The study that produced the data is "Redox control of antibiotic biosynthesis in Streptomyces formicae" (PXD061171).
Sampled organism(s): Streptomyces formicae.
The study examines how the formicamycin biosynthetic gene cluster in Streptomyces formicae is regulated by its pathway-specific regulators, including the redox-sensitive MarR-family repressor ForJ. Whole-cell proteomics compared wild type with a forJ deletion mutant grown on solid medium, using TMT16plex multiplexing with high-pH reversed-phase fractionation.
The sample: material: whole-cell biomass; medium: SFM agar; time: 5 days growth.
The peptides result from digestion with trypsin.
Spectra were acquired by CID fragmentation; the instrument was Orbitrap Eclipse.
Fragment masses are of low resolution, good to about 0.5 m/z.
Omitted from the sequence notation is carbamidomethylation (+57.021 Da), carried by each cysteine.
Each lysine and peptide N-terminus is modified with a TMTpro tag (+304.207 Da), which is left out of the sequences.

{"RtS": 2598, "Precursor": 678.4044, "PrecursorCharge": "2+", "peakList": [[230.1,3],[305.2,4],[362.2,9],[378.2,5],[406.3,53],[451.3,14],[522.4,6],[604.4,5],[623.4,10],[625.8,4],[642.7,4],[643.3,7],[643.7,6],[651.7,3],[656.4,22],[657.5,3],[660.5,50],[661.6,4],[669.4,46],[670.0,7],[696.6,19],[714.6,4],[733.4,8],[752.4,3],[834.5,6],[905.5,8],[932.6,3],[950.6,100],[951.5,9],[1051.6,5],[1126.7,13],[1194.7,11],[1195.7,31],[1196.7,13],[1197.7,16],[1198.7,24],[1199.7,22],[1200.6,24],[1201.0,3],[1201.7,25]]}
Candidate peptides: {"TPTETAK": "99%"}
PTMs: only the fixed ones | Intensity explained: 45% | Bonds covered: 5 of 6 | Source protein: Succinate--CoA ligase [ADP-forming] subunit alpha (sucD, A0A291QEC2) | Protein positions: 280-286 | Organism: Streptomyces formicae
Peak identities: 378.2 is a1, 406.3 is b1, 451.3 is y1, 522.4 is y2, 604.4 is b3, 623.4 is y3, 669.4 is precursor-18^2, 733.4 is b4, 752.4 is y4, 834.5 is b5, 905.5 is b6, 932.6 is y6-18, 950.6 is y6, 951.5 is y6 M+1